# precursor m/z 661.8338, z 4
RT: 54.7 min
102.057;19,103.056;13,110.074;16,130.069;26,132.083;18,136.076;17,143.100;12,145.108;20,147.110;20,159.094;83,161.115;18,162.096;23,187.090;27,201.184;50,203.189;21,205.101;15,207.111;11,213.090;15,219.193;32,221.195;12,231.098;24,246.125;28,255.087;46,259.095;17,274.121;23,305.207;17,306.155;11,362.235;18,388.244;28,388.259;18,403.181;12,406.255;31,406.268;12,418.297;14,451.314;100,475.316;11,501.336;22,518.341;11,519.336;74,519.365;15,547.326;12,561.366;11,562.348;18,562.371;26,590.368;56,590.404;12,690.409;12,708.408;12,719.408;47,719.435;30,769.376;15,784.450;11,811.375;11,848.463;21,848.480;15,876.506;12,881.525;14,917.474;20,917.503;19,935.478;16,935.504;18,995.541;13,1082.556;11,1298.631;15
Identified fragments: 451.314 -> y1 +K[iTRAQ8plex] | 708.408 -> y3 +EQ | 995.541 -> y6 +GET | 406.255 -> b1 +[iTRAQ8plex]-T | 519.336 -> b2 +L | 590.368 -> b3 +A | 719.435 -> b4 +E | 848.463 -> b5 +E | 935.504 -> b6 +S | 1082.556 -> b7 +F | 562.348 -> y2-NH3 | 690.409 -> y3-H2O | 501.336 -> b2-H2O | 917.474 -> b6-H2O | 1298.631 -> b9-H2O | 562.371 -> a3 | 159.094 -> imm(W)
What it could be:
* [iTRAQ8plex]-TLAEESFFSWFGETEQK[iTRAQ8plex]	0.99
Mods: an iTRAQ 8-plex tag on the N-terminus and an iTRAQ 8-plex tag on K17
Precursor mass error: -9.7 ppm
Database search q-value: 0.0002
Organism: Arachis hypogaea
Precursor neutral mass: 2643.306 Da
Order not shown by the fragments: F8-F11, G12-T14, E15-Q16

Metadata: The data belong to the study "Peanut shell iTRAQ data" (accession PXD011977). The sample analysed here came from Arachis hypogaea. The sample: run type: fraction series; material: shell; extract: high-pH reversed-phase peptide fraction; itraq channels: mixed treatment conditions. Protease for the digest: trypsin. Data were collected on TripleTOF 5600.